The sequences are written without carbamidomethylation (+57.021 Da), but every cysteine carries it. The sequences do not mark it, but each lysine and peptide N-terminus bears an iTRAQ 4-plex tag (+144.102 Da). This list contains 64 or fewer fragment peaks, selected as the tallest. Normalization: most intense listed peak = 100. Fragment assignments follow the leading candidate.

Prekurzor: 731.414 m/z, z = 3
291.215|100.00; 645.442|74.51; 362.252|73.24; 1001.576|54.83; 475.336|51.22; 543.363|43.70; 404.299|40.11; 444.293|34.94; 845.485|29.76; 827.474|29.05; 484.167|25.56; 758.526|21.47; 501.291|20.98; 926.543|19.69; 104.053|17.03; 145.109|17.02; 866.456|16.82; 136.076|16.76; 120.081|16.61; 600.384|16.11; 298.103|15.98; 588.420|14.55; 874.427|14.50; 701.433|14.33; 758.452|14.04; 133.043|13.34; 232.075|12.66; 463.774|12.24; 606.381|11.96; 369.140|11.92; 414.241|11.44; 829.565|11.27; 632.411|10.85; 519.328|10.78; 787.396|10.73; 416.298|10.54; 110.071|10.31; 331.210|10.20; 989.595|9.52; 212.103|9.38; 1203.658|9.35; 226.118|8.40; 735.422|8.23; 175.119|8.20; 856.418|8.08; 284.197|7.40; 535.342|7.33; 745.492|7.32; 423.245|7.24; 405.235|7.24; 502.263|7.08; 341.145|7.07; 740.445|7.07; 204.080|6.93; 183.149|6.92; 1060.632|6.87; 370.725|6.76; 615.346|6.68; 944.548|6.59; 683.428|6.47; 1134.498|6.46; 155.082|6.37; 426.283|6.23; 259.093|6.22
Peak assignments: 104.053 M immonium, 133.043 C(cam) immonium, 145.109 cleaved tag, 204.080 internal AC-CO, 232.075 internal AC, 284.197 internal IGI, 291.215 y1, 331.210 b2, 362.252 y2, 416.298 a3, 426.283 b3-H2O, 444.293 b3, 475.336 y3, 543.363 b4, 588.420 y4, 600.384 b5, 645.442 y5, 683.428 b6-H2O, 701.433 b6, 740.445 b7-H2O, 758.452 b7, 758.526 y6, 827.474 b8-H2O, 829.565 y7, 845.485 b8, 926.543 b9-H2O, 944.548 b9, 989.595 y8, 1001.576 b10, 1060.632 y9, 1203.658 b12
Putative peptide: VSIVGTGSVGMACAIGIIAK (99%)
Elemental formula: C90[13C]6H170N24[15N]2O27S2; Monoisotopic mass: 2191.2312 Da; Intensity explained: 66%; Bond coverage: 18 of 19; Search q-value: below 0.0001; Protein: L-lactate dehydrogenase (Ldhal6b, Q8BVP2); Residues: 73-92; Precursor neutral mass: 2191.220 Da

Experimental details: Sample source (organism): Mus musculus. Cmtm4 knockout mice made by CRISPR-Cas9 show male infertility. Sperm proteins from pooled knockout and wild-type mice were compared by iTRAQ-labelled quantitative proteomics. The sample: material: sperm; itraq mix: Cmtm4 knockout and wild type. Protease for the digest: trypsin. Instrument | Q Exactive.